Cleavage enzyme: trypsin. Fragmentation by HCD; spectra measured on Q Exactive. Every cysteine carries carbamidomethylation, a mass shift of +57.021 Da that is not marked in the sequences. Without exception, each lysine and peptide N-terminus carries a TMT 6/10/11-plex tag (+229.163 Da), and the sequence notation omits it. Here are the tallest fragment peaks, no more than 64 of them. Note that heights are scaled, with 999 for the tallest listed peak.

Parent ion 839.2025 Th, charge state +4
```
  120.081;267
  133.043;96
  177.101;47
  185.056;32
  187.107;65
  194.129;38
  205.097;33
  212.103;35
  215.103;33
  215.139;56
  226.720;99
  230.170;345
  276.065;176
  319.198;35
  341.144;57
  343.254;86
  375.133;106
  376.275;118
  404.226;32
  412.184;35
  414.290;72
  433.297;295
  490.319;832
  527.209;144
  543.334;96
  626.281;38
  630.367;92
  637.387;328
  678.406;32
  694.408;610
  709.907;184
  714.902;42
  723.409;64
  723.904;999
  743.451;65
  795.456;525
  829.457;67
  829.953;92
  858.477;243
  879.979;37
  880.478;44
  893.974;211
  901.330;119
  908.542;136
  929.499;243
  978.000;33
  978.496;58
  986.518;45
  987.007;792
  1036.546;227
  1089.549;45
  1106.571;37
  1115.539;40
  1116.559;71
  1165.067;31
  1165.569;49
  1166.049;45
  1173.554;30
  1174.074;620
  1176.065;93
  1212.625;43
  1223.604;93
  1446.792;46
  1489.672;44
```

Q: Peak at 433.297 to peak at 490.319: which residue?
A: Observed difference: 57.022. Matching residue: glycine (G). Residue mass: 57.021.

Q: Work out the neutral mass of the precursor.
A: (m/z − 1.00728) × 4 = 3352.781 Da.

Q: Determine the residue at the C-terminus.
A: That is lysine (K).

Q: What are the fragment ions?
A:
376.275  y1
433.297  y2
490.319  y3
637.387  y4
319.198  y4++
694.408  y5
795.456  y6
908.542  y7
343.254  b1
414.290  b2
543.334  b3
630.367  b4
743.451  b5
858.477  b6
1089.549  b8
1446.792  b9
723.904  b9++
829.457  b11++
893.974  b12++
987.007  b14++
1036.546  b15++
1116.559  b16++
1174.074  b17++
1223.604  b18++
714.902  b9-H2O++
978.000  b14-H2O++
978.496  b14-NH3++
1165.067  b17-H2O++
177.101  internal GF-CO
187.107  internal DV-CO
205.097  internal GF
212.103  internal PN
215.103  internal DV
215.139  internal IT
276.065  internal CD
341.144  internal PNE
375.133  internal DVC
412.184  internal PNEA
527.209  internal PNEAD
626.281  internal PNEADV
120.081  imm. F
133.043  imm. C(cam)
230.170  intact tag
829.953  b11++ isotope
1165.569  b17-H2O++ isotope

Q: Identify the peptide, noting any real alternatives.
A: LAESLDACKPNEADVCDVITGFGGK
Estimated probability: 0.99

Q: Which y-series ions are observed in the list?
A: y1, y2, y3, y4, y5, y6 and y7.

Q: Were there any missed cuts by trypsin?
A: No, none.

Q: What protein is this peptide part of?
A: Pentatricopeptide repeat-containing protein At4g16390, chloroplastic (P67, Q8GWE0), residues 115 to 139 (other genes whose proteins hold it: 2).

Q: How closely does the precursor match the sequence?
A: The computed m/z is 839.1886; the error is therefore +16.6 ppm.